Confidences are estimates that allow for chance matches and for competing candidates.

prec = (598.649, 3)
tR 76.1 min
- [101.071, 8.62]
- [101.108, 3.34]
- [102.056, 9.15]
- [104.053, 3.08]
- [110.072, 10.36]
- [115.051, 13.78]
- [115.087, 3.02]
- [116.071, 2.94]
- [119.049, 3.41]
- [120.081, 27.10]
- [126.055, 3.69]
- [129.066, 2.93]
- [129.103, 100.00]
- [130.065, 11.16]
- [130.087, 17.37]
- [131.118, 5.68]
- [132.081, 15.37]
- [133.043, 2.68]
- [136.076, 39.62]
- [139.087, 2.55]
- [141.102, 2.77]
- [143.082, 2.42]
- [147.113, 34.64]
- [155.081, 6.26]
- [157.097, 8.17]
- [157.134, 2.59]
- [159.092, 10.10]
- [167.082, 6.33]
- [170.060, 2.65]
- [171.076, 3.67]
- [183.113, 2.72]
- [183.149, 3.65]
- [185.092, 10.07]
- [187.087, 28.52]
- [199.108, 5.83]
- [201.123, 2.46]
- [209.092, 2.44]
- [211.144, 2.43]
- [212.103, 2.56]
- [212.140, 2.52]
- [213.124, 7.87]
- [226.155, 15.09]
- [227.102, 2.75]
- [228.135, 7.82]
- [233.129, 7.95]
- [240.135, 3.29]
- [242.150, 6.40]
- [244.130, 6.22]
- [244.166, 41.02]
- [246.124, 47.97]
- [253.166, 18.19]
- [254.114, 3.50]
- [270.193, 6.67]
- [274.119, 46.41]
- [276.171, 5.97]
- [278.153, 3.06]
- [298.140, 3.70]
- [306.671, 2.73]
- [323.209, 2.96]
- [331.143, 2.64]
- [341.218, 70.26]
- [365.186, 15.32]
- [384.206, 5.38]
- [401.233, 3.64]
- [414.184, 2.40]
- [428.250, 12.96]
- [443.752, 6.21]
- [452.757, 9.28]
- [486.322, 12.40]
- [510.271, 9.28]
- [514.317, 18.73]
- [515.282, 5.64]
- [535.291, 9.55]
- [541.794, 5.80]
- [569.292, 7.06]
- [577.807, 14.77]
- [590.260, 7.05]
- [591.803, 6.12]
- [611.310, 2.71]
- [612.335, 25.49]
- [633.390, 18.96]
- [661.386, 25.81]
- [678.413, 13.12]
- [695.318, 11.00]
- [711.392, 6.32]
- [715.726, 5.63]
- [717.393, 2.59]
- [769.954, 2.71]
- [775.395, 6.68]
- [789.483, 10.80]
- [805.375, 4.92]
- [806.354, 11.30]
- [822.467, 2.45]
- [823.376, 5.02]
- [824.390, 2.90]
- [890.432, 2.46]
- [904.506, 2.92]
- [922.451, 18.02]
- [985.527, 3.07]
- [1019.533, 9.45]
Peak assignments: 129.103 -> y1-H2O; 341.218 -> y3; 244.166 -> y2; 136.076 -> immonium Y; 147.113 -> y1; 120.081 -> immonium F; 661.386 -> b5; 612.335 -> y6; 633.390 -> a5; 514.317 -> b4; 253.166 -> b2-NH3; 130.087 -> y1-NH3; 226.155 -> y2-H2O; 428.250 -> y4; 486.322 -> a4; 789.483 -> b6; 1019.533 -> b8; 452.757 -> b7++; 510.271 -> b8++; 775.395 -> y7; 270.193 -> b2; 443.752 -> b7-H2O++; 591.803 -> b9++; 515.282 -> y5; 384.206 -> b3-NH3; 401.233 -> b3; 101.108 -> immonium K; 104.053 -> immonium M; 323.209 -> y3-H2O; 904.506 -> b7; 306.671 -> y6++; 890.432 -> y8
Rank 1: LRMLFKDDYPSSPPK (firm)
Monoisotopic mass: 1792.9182 Da
Matched intensity: 53%
Precursor neutral mass: 1792.925 Da

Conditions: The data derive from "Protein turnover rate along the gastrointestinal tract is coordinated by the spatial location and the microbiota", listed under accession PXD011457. Species of origin: Mus musculus. Recorded for this sample: fraction: SAX fraction pH 11. Digestion was done with trypsin. Which fragmentation method? HCD.